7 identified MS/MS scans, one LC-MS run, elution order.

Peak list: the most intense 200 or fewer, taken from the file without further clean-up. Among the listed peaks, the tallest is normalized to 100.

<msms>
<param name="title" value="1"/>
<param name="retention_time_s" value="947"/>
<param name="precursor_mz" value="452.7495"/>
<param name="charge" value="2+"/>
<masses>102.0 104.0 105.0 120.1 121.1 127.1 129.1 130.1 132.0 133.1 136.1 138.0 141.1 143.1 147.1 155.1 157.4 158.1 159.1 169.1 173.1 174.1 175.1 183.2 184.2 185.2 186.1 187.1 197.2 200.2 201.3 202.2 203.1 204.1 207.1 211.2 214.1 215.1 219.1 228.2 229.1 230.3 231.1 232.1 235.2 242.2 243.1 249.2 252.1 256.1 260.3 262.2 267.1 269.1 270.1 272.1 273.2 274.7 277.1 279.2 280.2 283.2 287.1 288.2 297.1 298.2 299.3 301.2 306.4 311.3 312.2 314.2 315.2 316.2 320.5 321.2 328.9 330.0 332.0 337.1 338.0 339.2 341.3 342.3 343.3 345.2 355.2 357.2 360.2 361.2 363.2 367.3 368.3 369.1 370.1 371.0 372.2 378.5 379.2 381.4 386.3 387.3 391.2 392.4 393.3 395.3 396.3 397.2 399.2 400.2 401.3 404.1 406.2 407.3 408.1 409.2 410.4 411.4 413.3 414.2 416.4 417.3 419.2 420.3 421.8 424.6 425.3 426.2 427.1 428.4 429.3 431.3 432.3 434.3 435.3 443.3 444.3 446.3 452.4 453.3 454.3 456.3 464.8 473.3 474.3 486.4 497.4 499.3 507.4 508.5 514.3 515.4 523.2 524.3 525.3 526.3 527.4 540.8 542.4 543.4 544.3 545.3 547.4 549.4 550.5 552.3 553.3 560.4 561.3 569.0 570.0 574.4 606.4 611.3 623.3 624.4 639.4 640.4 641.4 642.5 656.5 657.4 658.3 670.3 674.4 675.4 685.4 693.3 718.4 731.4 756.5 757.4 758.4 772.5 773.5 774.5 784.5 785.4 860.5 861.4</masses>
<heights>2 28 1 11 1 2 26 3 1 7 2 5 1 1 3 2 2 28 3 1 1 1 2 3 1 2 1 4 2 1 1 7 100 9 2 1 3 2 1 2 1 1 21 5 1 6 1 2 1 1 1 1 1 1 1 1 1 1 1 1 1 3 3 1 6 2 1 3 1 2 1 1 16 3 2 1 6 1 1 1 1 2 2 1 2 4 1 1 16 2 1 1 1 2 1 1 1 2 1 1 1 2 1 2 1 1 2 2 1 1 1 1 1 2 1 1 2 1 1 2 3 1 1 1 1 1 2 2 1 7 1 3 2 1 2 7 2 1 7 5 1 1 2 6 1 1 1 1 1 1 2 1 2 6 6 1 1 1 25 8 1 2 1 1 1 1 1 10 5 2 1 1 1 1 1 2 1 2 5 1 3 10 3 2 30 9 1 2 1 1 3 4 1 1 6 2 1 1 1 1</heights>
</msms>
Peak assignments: 133.1 y1, 203.1 a2, 231.1 b2, 343.3 y3-NH3, 345.2 b3, 360.2 y3, 361.2 y3 isotope, 414.2 b4-H2O, 473.3 y4, 474.3 y4 isotope, 542.4 y5-H2O, 560.4 y5, 561.3 y5 isotope, 657.4 y6-NH3, 658.3 y6-NH3 isotope, 674.4 y6, 675.4 y6 isotope, 756.5 y7-NH3, 773.5 y7, 774.5 y7 isotope
Rank 1: MVNSLKVN
Estimated confidence: 0.99
Chemical formula: C38H69N11O12S; Monoisotopic mass: 903.4848 Da; Explained intensity: 38%; Bond coverage: 6 of 7; Source protein: PsbP C-terminal domain-containing protein (Ccel_1884, B8I389); Organism: Ruminiclostridium cellulolyticum; Precursor neutral mass: 903.484 Da; Order taken from the database: K6-V7

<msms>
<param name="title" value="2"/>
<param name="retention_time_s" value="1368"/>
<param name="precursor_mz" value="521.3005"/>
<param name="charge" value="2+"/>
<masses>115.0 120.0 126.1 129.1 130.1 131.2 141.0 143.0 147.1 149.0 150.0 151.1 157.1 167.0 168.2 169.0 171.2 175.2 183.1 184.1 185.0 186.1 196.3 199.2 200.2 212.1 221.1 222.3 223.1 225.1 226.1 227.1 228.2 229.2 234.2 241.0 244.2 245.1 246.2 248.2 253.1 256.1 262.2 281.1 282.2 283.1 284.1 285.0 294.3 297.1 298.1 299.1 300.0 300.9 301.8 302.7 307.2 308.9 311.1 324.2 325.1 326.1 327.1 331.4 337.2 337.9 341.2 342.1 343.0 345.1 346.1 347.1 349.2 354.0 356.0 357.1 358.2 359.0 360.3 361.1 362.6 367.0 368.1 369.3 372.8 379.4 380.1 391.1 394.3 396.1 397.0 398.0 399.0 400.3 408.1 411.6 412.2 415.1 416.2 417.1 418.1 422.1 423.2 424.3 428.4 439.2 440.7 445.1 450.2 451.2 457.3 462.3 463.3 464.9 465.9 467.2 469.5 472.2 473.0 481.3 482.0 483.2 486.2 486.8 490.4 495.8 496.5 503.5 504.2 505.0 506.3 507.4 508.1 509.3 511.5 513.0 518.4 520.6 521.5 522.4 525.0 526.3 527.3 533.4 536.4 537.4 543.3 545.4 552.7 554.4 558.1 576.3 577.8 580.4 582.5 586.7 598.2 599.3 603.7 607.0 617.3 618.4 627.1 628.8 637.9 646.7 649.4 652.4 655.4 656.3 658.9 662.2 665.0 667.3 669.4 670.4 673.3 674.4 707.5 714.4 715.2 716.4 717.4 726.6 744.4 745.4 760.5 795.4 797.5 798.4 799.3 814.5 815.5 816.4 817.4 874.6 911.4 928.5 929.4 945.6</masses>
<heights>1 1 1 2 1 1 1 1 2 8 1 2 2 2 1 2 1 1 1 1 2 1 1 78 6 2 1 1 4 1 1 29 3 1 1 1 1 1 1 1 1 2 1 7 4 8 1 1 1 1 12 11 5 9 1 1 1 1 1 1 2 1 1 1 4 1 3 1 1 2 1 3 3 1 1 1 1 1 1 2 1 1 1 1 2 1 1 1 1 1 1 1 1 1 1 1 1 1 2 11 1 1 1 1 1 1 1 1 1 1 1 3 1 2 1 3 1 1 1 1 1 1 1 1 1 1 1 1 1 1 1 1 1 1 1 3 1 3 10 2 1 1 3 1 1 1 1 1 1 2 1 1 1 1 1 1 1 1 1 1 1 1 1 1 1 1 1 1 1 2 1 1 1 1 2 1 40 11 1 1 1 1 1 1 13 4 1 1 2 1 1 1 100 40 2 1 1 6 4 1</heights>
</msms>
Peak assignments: 129.1 y1-H2O, 147.1 y1, 199.2 a2, 227.1 b2, 298.1 b3, 337.2 y6++, 341.2 a4, 349.2 y3, 462.3 y4, 463.3 y4 isotope, 464.9 y9++, 673.3 y6, 674.4 y6 isotope, 744.4 y7, 745.4 y7 isotope, 797.5 y8-H2O, 798.4 y8-H2O isotope, 815.5 y8, 816.4 y8 isotope, 928.5 y9, 929.4 y9 isotope
Rank 1: IIAAPNLSDK
Estimated confidence: 0.99
Chemical formula: C46H80N12O15; Monoisotopic mass: 1040.5866 Da; Explained intensity: 61%; Bond coverage: 7 of 9; Source protein: LUD domain-containing protein (DVU_3032, Q726S4); Organism: Nitratidesulfovibrio vulgaris; Precursor neutral mass: 1040.586 Da; Order taken from the database: P5-N6, S8-D9

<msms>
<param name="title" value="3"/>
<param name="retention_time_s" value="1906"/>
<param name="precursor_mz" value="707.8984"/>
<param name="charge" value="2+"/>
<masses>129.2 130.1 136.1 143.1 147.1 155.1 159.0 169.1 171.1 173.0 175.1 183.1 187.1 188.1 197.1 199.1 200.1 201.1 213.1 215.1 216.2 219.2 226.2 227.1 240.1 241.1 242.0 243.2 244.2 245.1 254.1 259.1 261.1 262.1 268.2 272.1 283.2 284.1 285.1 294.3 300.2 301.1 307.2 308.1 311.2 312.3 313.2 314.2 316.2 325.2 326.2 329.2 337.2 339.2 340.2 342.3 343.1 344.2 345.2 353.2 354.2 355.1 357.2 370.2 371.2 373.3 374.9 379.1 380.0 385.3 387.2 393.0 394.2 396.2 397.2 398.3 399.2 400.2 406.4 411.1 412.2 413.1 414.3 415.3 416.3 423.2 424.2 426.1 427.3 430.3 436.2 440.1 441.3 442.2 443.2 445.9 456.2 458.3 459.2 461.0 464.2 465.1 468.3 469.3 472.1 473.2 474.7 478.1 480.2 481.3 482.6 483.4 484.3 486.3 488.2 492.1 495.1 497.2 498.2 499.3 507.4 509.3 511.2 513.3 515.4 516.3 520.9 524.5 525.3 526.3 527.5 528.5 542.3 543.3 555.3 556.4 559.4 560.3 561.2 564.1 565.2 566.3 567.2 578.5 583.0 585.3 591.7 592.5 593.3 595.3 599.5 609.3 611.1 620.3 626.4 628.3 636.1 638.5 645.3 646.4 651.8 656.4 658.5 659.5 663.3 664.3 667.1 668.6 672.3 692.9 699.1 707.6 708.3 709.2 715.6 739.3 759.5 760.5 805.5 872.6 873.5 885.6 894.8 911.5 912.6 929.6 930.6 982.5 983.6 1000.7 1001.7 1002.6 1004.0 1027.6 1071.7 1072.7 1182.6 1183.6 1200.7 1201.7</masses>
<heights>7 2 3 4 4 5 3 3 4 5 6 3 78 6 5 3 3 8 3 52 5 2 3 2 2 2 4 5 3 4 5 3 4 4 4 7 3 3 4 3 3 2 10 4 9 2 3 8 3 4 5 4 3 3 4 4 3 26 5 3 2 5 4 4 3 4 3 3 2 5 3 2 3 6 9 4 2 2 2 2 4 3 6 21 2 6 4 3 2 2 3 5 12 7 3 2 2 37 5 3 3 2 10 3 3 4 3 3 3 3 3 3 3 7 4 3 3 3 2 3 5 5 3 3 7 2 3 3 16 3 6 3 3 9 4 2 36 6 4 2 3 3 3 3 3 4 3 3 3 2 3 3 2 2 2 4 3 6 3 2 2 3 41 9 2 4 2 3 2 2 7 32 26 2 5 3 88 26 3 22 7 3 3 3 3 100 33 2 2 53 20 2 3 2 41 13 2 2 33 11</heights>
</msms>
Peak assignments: 175.1 y1, 187.1 a2, 215.1 b2, 316.2 a3, 344.2 b3, 397.2 b4-H2O, 415.3 b4, 416.3 b4 isotope, 441.3 y4-NH3, 458.3 y4, 459.2 y4 isotope, 468.3 b5-H2O, 469.3 b5-H2O isotope, 515.4 a6, 525.3 b6-H2O, 526.3 b6-H2O isotope, 543.3 b6, 559.4 y5, 560.3 y5 isotope, 656.4 b7, 658.5 y6, 659.5 y6 isotope, 759.5 y7, 760.5 y7 isotope, 872.6 y8, 873.5 y8 isotope, 929.6 y9, 930.6 y9 isotope, 1000.7 y10, 1001.7 y10 isotope, 1071.7 y11, 1072.7 y11 isotope, 1200.7 y12, 1201.7 y12 isotope
Rank 1: TLEAAGLTVTPVSR
Estimated confidence: 0.99
Chemical formula: C61H107N17O21; Monoisotopic mass: 1413.7827 Da; Explained intensity: 57%; Bond coverage: 10 of 13; Source protein: IMP cyclohydrolase, putative (DVU_3235, Q726C1); Organism: Nitratidesulfovibrio vulgaris; Precursor neutral mass: 1413.782 Da; Order taken from the database: T1-L2, P11-S13

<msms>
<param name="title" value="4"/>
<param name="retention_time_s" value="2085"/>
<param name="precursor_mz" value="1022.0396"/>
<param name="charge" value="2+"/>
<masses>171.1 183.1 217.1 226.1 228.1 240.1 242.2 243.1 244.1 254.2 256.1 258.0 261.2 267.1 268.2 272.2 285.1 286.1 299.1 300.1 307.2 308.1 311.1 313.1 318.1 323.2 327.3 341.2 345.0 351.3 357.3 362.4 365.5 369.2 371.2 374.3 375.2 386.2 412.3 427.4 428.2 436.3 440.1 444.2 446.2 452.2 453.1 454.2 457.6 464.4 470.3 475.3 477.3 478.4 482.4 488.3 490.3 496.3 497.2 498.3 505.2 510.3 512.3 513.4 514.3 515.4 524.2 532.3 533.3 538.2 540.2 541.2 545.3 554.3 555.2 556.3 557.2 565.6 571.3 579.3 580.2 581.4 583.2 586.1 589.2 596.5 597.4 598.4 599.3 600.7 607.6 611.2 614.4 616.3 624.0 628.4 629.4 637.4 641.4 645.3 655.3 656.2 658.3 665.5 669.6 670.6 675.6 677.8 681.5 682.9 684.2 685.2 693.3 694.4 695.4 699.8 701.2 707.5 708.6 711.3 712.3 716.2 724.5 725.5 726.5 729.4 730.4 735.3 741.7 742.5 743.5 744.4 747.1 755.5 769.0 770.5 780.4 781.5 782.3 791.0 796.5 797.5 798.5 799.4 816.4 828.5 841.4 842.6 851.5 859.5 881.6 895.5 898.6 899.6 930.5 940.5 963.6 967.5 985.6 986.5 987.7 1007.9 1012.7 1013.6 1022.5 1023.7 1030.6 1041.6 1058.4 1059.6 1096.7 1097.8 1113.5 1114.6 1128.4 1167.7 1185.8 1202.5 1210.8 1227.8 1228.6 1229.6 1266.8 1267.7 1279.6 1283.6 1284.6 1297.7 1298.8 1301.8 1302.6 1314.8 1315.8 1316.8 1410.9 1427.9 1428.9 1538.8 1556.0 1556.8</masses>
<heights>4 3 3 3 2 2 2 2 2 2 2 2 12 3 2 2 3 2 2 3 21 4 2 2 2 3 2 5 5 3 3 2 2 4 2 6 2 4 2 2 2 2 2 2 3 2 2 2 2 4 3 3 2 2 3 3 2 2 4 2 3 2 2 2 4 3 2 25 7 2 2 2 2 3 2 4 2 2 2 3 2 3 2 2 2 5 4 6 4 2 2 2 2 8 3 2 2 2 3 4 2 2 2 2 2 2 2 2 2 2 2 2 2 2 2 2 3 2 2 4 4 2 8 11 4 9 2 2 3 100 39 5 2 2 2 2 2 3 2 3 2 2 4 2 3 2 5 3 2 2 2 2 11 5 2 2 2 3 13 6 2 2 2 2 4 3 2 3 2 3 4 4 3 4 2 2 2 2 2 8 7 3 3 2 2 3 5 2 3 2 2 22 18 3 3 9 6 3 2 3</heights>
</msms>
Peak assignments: 171.1 b2, 261.2 y2, 272.2 b3, 341.2 b4-H2O, 374.3 y3, 375.2 y3 isotope, 470.3 b5-H2O, 475.3 y4, 488.3 b5, 514.3 y5-H2O, 532.3 y5, 533.3 y5 isotope, 598.4 b6-H2O, 616.3 b6, 711.3 b7-H2O, 724.5 y7-H2O, 725.5 y7-NH3, 726.5 y7-NH3 isotope, 729.4 b7, 730.4 b7 isotope, 742.5 y7, 743.5 y7 isotope, 798.5 b8-H2O, 816.4 b8, 898.6 y9, 899.6 y9 isotope, 930.5 b9, 985.6 y10, 986.5 y10 isotope, 1041.6 b10-NH3, 1096.7 y11-NH3, 1202.5 b12, 1227.8 y12, 1228.6 y12 isotope, 1283.6 b13-H2O, 1284.6 b13-NH3, 1297.7 y13-NH3, 1301.8 b13, 1302.6 b13 isotope, 1314.8 y13, 1315.8 y13 isotope, 1410.9 y14-NH3, 1427.9 y14, 1428.9 y14 isotope, 1538.8 y15-NH3, 1556.0 y15, 1556.8 y15 isotope
Rank 1: GLTSEQLSNQSGVPIGTLNK
Estimated confidence: 0.99
Chemical formula: C86H147N25O32; Monoisotopic mass: 2042.0644 Da; Explained intensity: 52%; Bond coverage: 15 of 19; Source protein: Transcriptional regulator, XRE family (Ccel_3115, B8I080); Organism: Ruminiclostridium cellulolyticum; Precursor neutral mass: 2042.065 Da; Order taken from the database: G1-L2, S4-E5, P14-I15, N19-K20

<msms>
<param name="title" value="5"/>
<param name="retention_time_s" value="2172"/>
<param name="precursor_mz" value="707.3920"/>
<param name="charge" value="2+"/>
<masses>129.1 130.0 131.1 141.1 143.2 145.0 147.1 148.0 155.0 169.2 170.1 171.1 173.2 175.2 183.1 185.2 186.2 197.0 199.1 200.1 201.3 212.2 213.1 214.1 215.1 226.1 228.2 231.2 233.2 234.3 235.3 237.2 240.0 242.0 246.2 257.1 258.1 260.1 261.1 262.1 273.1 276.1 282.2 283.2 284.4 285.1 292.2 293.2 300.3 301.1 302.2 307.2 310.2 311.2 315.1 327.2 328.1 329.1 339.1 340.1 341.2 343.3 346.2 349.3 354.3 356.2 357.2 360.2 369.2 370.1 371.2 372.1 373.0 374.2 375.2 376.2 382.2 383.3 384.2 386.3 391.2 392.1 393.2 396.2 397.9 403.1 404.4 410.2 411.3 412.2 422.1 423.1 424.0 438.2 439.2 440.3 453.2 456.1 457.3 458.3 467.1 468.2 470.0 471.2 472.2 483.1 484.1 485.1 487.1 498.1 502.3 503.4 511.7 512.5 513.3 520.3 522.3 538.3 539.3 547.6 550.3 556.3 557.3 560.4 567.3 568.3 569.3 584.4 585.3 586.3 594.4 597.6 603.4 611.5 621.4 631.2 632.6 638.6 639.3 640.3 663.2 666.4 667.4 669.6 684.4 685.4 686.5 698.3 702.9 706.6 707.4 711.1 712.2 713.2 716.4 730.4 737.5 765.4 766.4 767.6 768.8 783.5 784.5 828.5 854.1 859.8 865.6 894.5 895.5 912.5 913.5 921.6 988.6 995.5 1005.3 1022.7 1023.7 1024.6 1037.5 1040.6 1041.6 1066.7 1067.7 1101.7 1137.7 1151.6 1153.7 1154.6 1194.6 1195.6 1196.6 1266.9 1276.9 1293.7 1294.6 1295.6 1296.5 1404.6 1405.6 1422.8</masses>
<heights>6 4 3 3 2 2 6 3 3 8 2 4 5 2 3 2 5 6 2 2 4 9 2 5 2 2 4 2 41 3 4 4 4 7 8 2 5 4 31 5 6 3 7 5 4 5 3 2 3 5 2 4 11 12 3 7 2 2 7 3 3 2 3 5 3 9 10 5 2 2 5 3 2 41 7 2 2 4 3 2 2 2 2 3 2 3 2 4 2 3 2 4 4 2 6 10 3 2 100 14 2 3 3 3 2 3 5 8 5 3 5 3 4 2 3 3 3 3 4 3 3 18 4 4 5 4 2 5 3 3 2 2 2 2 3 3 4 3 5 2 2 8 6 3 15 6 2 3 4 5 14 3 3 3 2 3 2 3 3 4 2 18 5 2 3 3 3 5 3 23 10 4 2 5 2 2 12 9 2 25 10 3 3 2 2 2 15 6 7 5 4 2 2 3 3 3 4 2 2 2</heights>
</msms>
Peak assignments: 129.1 y1-H2O, 147.1 y1, 228.2 y2-H2O, 233.2 a2, 246.2 y2, 261.1 b2, 346.2 a3, 356.2 b3-H2O, 357.2 b3-NH3, 360.2 y3, 374.2 b3, 375.2 b3 isotope, 440.3 y4-NH3, 457.3 y4, 458.3 y4 isotope, 485.1 b4-NH3, 502.3 b4, 538.3 y5-H2O, 539.3 y5-NH3, 556.3 y5, 557.3 y5 isotope, 603.4 a5, 631.2 b5, 666.4 y6-H2O, 684.4 y6, 685.4 y6 isotope, 730.4 b6, 783.5 y7, 784.5 y7 isotope, 894.5 y8-H2O, 912.5 y8, 913.5 y8 isotope, 1040.6 y9, 1041.6 y9 isotope, 1151.6 b10-NH3, 1153.7 y10, 1154.6 y10 isotope
Rank 1: M[Oxidation]LLQEVQVPNVK
Estimated confidence: 0.99
Chemical formula: C62H108N16O19S; Monoisotopic mass: 1412.7697 Da; Explained intensity: 46%; Bond coverage: 10 of 11; Source protein: Penicillin-binding protein transpeptidase (Ccel_0478, B8I6G8); Organism: Ruminiclostridium cellulolyticum; Precursor neutral mass: 1412.769 Da; Order taken from the database: M1-L2

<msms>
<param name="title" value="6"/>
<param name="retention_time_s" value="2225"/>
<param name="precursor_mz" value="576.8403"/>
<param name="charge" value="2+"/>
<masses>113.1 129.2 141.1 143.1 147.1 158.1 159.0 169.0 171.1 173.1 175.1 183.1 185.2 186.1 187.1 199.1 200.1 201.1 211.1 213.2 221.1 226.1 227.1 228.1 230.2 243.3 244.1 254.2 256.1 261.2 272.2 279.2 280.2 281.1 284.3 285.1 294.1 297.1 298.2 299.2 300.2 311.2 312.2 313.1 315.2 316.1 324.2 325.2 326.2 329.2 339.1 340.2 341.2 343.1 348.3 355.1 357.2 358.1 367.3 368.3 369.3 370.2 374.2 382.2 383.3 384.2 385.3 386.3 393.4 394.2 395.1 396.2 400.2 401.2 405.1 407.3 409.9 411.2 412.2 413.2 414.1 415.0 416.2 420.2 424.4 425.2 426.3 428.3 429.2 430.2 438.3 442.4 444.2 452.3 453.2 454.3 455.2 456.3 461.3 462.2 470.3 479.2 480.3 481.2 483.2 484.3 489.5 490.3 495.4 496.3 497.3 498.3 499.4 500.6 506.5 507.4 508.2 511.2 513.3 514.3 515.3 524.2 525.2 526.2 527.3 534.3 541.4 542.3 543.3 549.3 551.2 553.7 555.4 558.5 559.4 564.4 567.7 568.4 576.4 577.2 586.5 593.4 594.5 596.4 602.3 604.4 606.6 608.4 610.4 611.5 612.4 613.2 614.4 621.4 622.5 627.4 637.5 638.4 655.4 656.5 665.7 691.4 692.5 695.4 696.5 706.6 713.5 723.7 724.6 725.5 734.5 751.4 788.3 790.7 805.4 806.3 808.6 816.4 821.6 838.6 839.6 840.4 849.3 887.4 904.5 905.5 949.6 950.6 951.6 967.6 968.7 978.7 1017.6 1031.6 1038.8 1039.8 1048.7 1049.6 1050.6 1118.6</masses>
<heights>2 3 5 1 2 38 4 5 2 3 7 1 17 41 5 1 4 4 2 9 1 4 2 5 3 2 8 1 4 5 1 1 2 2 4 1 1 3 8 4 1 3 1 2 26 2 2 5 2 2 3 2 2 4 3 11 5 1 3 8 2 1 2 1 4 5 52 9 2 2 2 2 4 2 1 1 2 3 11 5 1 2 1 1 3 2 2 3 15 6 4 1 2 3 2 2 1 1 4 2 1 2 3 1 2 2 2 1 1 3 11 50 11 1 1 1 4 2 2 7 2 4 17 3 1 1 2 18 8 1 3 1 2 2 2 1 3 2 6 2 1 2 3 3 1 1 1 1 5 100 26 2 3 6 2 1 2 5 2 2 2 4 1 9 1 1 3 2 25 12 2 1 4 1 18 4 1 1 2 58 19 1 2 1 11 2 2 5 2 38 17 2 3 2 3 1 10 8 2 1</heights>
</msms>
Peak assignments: 158.1 a2, 169.0 b2-NH3, 175.1 y1, 186.1 b2, 297.1 b3-H2O, 298.2 b3-NH3, 315.2 b3, 367.3 y3-H2O, 385.3 y3, 386.3 y3 isotope, 411.2 b4-H2O, 412.2 b4-NH3, 429.2 b4, 430.2 b4 isotope, 498.3 y4, 499.4 y4 isotope, 525.2 b5-NH3, 526.2 b5-NH3 isotope, 542.3 b5, 543.3 b5 isotope, 594.5 y5-NH3, 611.5 y5, 612.4 y5 isotope, 638.4 b6-NH3, 655.4 b6, 724.6 y6, 725.5 y6 isotope, 821.6 y7-NH3, 838.6 y7, 839.6 y7 isotope, 949.6 y8-H2O, 967.6 y8, 968.7 y8 isotope, 978.7 b9, 1038.8 y9, 1039.8 y9 isotope
Rank 1: NAENIILPLR
Estimated confidence: 0.99
Chemical formula: C51H89N15O15; Monoisotopic mass: 1151.6663 Da; Explained intensity: 58%; Bond coverage: 8 of 9; Source protein: SLH domain-containing protein (Ccel_0288, B8I595); Organism: Ruminiclostridium cellulolyticum; Precursor neutral mass: 1151.666 Da; Order taken from the database: P8-L9

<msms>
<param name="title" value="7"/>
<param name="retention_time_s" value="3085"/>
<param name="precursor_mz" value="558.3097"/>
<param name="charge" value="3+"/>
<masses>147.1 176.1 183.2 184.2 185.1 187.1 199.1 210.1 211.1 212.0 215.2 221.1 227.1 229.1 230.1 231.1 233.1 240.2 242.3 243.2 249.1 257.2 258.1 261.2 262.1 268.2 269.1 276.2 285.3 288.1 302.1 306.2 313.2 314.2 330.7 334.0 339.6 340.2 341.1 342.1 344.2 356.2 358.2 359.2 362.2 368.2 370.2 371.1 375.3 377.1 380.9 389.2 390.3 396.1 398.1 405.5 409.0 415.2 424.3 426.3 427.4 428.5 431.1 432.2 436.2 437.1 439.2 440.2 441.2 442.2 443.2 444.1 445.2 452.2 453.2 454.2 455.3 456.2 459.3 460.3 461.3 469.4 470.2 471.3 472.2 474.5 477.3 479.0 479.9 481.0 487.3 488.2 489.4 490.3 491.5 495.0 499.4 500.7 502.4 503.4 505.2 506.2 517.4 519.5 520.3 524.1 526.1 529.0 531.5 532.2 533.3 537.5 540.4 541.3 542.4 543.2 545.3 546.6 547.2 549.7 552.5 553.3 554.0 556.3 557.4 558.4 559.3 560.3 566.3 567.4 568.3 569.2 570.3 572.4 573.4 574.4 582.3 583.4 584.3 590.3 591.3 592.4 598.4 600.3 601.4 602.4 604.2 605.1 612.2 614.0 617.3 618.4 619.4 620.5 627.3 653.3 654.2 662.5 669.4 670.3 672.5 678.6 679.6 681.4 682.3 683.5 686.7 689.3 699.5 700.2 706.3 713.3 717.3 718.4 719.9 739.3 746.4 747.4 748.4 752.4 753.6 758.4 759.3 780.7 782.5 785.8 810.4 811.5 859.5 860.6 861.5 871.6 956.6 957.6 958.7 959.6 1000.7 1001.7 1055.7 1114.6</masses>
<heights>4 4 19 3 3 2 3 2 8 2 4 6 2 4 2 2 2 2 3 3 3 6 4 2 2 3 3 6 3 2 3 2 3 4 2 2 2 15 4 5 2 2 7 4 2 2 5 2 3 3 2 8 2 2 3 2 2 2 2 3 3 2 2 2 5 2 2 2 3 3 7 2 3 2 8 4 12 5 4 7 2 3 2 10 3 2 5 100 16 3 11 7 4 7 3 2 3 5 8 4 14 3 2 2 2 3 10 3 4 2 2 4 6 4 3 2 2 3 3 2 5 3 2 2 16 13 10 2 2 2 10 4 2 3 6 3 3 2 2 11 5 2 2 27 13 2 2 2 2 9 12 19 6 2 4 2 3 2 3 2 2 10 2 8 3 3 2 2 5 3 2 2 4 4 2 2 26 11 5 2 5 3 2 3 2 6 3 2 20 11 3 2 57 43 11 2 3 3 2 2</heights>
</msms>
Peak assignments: 147.1 y1, 249.1 b2, 276.2 y2, 377.1 b4, 389.2 y3, 390.3 y3 isotope, 455.3 b10-H2O++, 479.0 y8++, 487.3 b6-H2O, 502.4 y4, 503.4 y4 isotope, 505.2 b6, 506.2 b6 isotope, 590.3 a7, 600.3 b7-H2O or y5-NH3, 617.3 y5, 618.4 b7, 619.4 b7 isotope, 717.3 b8, 746.4 y6, 747.4 y6 isotope, 859.5 y7, 860.6 y7 isotope, 956.6 y8, 957.6 y8 isotope
Rank 1: FTGAGALVPLEDIIEK
Estimated confidence: 0.99
Chemical formula: C77H125N17O24; Monoisotopic mass: 1671.9083 Da; Explained intensity: 40%; Bond coverage: 12 of 15; Source protein: Extracellular solute-binding protein family 1 (Ccel_0150, B8I4I4); Organism: Ruminiclostridium cellulolyticum; Precursor neutral mass: 1671.907 Da; Order taken from the database: F1-T2, G3-A4, G5-A6

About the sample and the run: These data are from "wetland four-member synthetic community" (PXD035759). Proteins were cut into peptides with trypsin. Data were collected with HCD fragmentation on LTQ Orbitrap Elite. Fragment masses are of low resolution, good to about 0.5 m/z.